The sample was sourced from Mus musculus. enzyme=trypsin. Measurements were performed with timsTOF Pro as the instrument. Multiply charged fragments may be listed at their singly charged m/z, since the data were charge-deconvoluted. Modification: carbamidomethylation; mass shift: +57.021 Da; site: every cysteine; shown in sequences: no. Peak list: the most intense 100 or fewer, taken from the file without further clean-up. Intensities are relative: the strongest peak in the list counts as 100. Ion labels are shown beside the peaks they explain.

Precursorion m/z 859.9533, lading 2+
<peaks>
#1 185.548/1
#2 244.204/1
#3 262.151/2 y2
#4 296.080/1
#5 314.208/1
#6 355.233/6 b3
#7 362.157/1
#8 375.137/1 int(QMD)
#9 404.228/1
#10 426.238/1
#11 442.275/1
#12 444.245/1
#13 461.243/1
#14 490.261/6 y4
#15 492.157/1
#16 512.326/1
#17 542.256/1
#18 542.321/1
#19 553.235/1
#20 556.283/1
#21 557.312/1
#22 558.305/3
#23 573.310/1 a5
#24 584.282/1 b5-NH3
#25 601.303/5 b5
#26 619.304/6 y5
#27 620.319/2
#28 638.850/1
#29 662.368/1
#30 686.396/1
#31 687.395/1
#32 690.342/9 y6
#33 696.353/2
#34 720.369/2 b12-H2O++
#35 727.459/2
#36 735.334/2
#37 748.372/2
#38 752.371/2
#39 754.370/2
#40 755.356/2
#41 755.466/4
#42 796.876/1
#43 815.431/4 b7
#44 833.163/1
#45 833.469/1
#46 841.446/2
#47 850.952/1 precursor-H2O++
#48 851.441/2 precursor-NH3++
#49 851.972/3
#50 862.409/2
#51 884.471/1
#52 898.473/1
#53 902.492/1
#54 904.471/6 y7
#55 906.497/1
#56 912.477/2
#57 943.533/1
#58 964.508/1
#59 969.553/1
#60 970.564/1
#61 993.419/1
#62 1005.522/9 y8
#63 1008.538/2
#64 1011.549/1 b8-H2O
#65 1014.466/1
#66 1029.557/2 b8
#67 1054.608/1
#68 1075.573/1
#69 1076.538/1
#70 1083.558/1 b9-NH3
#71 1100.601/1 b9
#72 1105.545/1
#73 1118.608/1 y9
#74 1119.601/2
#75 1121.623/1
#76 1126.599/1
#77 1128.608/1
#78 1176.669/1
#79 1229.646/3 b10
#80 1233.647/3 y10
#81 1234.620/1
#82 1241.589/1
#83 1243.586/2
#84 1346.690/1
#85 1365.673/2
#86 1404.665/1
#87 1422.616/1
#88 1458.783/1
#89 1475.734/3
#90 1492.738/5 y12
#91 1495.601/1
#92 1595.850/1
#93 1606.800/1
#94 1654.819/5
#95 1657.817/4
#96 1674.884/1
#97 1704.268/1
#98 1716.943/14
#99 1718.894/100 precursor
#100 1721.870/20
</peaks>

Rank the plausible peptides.
LLQMDLTK(+86.04)AEDISR [90%]

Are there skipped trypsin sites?
Missed cleavages: none.

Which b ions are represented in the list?
b3, b5, b7, b8, b9 and b10.

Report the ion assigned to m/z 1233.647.
The peak at m/z 1233.647 comes from y10, that is, the last 10 residues (DLTKAEDISR), charge 1+.

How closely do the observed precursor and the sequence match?
The theoretical m/z is 859.9533, which gives an error of 0.0 ppm.